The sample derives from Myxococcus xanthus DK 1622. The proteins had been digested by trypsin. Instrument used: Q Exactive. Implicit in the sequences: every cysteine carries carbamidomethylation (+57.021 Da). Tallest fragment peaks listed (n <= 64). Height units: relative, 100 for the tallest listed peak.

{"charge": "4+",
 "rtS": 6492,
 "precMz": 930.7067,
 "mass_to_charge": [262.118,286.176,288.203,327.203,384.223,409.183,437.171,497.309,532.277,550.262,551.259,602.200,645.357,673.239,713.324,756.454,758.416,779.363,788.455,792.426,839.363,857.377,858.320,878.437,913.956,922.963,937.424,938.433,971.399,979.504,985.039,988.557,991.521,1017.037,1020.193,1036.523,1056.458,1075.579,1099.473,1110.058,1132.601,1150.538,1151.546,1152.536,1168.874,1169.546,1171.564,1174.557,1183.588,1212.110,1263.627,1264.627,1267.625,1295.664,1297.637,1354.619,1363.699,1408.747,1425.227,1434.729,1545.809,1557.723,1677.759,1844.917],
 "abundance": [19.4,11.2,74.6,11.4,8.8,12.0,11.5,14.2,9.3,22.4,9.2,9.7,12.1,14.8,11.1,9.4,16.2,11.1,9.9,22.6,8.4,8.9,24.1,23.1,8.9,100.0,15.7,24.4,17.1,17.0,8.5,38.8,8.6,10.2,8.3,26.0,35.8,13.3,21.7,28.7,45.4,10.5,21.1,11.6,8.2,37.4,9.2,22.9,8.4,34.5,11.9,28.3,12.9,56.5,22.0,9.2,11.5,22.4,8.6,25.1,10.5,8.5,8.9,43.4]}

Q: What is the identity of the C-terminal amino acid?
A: Residue: arginine (R).

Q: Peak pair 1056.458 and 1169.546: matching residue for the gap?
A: A residue mass of 113.084, that of leucine or isoleucine (L/I), matches the observed gap of 113.088.

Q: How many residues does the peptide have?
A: Peptide length = 33 residues.

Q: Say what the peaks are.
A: 288.203 y2; 532.277 y4; 645.357 y5; 792.426 y6; 1075.579 y9; 1132.601 y10; 1295.664 y11; 1408.747 y12; 1545.809 y13; 1844.917 y16; 922.963 y16^2+; 979.504 y17^2+; 1036.523 y18^2+; 1110.058 y19^2+; 1183.588 y20^2+; 1212.110 y21^2+; 1425.227 y25^2+; 1174.557 y31^3+; 286.176 b3; 1056.458 b10; 1169.546 b11; 1354.619 b13; 913.956 y16-H2O^2+; 1267.625 y22-NH3^2+; 262.118 internal FN; 550.262 internal PSDHL; 713.324 internal PSDHLY

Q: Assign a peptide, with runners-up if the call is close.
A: VVSMDMHAGQIQGFFNIPSDHLYGSPVFLEDLR (99%)

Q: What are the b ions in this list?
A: b3, b10, b11 and b13.

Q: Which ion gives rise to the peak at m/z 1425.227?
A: The signal at m/z 1425.227 is annotated y25^2+: the last 25 residues (GQIQGFFNIPSDHLYGSPVFLEDLR), charge 2+.